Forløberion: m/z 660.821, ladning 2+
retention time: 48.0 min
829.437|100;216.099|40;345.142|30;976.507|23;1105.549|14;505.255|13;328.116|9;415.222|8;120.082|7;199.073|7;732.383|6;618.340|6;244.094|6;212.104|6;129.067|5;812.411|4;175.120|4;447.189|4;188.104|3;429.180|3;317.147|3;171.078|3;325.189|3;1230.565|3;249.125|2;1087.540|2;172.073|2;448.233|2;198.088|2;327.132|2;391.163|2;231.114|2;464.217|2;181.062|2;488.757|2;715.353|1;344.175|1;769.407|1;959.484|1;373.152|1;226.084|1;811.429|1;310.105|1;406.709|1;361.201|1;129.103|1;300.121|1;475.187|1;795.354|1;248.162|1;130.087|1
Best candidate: TNEFPNIGSWR
Match confidence: almost certain, 99%
PTMs: none; Intensity explained: 90%; Backbone bonds with an ion: 9 of 10; Order taken from the database: T1-N2
Identified fragments:
immonium F: 120.082
y1: 175.120
a2: 188.104
b2-H2O: 198.088
b2-NH3: 199.073
internal-PN: 212.104
b2: 216.099
internal-NE-H2O: 226.084
internal-NE: 244.094
a3: 317.147
internal-PNI: 325.189
b3-H2O: 327.132
b3-NH3: 328.116
y2-NH3: 344.175
b3: 345.142
y2: 361.201
internal-NEF-H2O: 373.152
internal-NEF: 391.163
y7-NH3 2+: 406.709
y7 2+: 415.222
y3: 448.233
b4-NH3: 475.187
y8 2+: 488.757
y4: 505.255
y5: 618.340
y6-NH3: 715.353
y6: 732.383
y7-H2O: 811.429
y7-NH3: 812.411
y7: 829.437
y8-NH3: 959.484
y8: 976.507
y9-H2O: 1087.540
y9: 1105.549

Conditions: Protein digestion was performed with trypsin. Instrument = Orbitrap Exploris 480; fragmentation = HCD.